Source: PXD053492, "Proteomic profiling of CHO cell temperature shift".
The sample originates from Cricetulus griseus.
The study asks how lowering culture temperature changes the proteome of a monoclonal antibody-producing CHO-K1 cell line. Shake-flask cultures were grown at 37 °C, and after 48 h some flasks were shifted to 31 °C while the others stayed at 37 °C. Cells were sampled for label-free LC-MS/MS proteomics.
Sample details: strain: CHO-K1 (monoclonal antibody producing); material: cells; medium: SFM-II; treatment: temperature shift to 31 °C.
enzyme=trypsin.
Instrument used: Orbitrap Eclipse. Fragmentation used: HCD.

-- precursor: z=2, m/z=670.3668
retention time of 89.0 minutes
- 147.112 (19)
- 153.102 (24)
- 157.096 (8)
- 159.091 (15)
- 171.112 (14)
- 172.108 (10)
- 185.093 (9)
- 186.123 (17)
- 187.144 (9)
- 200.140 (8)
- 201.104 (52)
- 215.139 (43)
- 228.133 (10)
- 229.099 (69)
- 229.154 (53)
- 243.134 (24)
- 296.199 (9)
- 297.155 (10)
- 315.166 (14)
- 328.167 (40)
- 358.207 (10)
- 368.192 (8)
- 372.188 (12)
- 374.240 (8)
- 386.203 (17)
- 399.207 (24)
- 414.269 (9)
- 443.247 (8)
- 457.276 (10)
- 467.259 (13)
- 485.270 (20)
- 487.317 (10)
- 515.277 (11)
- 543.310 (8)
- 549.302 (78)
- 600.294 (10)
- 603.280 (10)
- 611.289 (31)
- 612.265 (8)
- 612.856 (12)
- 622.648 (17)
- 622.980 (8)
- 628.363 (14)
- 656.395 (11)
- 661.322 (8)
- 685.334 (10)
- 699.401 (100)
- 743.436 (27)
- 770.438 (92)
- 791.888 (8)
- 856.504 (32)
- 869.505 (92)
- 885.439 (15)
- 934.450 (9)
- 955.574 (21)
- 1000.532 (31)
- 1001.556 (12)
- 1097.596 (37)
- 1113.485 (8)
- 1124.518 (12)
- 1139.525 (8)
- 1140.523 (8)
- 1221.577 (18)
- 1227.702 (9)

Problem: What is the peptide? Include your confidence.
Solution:
* LEPMVAPDLNLK: confident

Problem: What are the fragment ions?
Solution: y1 = 147.112, a2 = 215.139, b2 = 243.134, PMV internal = 328.167, y3 = 374.240, PMVA internal = 399.207, y4 = 487.317, y10(2+) = 549.302, y6 = 699.401, y7 = 770.438, y8 = 869.505, y10 = 1097.596
Probably co-isolated: LGGSAVISLEGKPL [z=2] - b2 = 171.112, b3 = 228.133, y2 = 229.154, b4 = 315.166, b5 = 386.203, y4 = 414.269, b6 = 485.270, y5 = 543.310, y6 = 656.395, y9 = 955.574